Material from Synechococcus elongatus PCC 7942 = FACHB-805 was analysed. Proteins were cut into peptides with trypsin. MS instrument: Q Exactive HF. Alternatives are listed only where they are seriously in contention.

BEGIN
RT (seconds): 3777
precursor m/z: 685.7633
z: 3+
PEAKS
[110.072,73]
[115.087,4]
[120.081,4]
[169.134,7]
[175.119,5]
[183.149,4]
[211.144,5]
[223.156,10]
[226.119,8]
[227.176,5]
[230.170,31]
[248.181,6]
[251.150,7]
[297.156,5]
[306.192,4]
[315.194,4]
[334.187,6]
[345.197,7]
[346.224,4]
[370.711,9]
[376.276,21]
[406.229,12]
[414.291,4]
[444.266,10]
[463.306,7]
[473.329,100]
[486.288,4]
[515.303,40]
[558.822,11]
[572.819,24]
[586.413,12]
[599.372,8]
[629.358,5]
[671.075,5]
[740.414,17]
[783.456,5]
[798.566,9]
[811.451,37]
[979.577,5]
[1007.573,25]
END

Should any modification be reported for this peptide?
The answer is yes: a TMT 6/10/11-plex tag on the N-terminus and a TMT 6/10/11-plex tag on K15.

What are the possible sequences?
* [TMT6plex]-DVAPQAPVHILVIPK[TMT6plex] - 0.99

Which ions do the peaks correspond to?
H immonium (110.072), int IP-CO (183.149), int IP (211.144), int HI-CO (223.156), int PQ (226.119), int IL (227.176), tag ion (230.170), int HI (251.150), int APQ (297.156), int PVH (334.187), b(1) (345.197), y(1) (376.276), b(2) (444.266), int VHIL (463.306), y(2) (473.329), b(3) (515.303), b(9)^2+ (572.819), y(3) (586.413), b(10)^2+ (629.358), b(5) (740.414), a(6) (783.456), y(5) (798.566), b(6) (811.451), a(8) (979.577), b(8) (1007.573)

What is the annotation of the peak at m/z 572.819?
The ion at m/z 572.819 is b(9)^2+, corresponding to the first 9 residues (DVAPQAPVH), charge 2+.

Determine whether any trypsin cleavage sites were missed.
Count: 0.

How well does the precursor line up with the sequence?
Referenced to the computed m/z of 685.7625, the error is +1.1 ppm.